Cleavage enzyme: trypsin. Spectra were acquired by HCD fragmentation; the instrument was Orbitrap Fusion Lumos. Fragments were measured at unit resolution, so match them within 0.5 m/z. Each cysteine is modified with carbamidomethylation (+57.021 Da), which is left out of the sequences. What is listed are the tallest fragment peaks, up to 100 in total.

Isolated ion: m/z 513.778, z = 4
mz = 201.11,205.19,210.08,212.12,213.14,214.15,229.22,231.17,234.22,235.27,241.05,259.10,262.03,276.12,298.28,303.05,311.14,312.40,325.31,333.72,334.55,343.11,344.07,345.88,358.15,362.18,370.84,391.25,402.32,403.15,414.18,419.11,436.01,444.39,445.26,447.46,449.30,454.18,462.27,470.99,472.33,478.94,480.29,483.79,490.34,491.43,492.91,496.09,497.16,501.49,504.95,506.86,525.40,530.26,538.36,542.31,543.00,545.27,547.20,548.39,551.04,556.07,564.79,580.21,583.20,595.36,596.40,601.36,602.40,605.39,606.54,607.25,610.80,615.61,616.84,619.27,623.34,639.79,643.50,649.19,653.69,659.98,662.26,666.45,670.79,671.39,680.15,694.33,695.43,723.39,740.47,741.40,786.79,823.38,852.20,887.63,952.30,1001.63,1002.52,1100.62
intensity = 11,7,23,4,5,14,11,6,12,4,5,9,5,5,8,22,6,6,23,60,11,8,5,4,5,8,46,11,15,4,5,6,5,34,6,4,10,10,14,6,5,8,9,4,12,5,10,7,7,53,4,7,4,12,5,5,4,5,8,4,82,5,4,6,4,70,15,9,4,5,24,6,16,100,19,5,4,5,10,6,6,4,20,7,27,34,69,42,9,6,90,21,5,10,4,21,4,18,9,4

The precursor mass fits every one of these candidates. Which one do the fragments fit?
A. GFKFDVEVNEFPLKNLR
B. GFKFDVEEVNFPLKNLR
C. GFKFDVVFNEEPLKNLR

GFKFDVEEVNFPLKNLR (B). Matches among the b and y ions: 21 for A, 26 for B and 18 for C.

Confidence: 0.99
Interpreted peaks: 205.19: b2, 298.28: b5 2+, 370.84: y6 2+, 402.32: y3, 403.15: y3 isotope, 444.39: y7 2+, 462.27: b4-H2O, 480.29: b4, 501.49: y8 2+, 530.26: y4, 551.04: y9 2+, 595.36: b5, 596.40: b5 isotope, 606.54: y10-H2O 2+, 615.61: y10 2+, 643.50: y5, 680.15: y11 2+, 694.33: b6, 695.43: b6 isotope, 740.47: y6, 741.40: y6 isotope, 823.38: b7, 887.63: y7, 1001.63: y8, 1002.52: y8 isotope, 1100.62: y9